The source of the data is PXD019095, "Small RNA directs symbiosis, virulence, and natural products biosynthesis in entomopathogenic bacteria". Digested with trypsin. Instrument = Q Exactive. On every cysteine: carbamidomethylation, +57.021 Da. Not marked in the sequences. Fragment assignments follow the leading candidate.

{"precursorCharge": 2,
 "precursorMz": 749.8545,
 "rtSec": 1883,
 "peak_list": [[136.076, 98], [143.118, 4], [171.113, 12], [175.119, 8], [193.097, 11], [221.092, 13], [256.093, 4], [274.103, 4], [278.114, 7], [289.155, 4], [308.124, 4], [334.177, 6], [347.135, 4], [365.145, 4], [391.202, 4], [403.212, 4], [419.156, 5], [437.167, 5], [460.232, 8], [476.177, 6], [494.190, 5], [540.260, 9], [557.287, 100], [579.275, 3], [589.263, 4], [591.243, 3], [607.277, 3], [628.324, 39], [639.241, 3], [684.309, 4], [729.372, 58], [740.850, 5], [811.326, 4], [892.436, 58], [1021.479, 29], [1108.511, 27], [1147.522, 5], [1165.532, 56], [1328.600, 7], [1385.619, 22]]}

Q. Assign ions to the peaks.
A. 557.287 = y5, 136.076 = imm Y, 892.436 = y8, 729.372 = y7, 1165.532 = y11, 628.324 = y6, 1021.479 = y9, 1108.511 = y10, 1385.619 = y13, 221.092 = internal-GY, 171.113 = b2, 193.097 = internal-GY-CO, 540.260 = y5-NH3, 460.232 = y4, 175.119 = y1, 278.114 = internal-GYG, 1328.600 = y12, 334.177 = b3, 437.167 = internal-YGSE, 740.850 = p-H2O^2, 1147.522 = y11-H2O, 589.263 = b6-H2O, 308.124 = internal-YGS, 684.309 = y13-H2O^2, 143.118 = a2, 391.202 = b4, 403.212 = y3, 256.093 = internal-GSE-H2O, 274.103 = internal-GSE, 365.145 = internal-GYGS, 607.277 = b6, 579.275 = a6

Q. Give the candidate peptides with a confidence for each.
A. IGYGSEYTAPGPMR 99%

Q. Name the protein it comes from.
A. Alanine racemase (dadX, A0A6L9JLZ7), residues 254 to 267.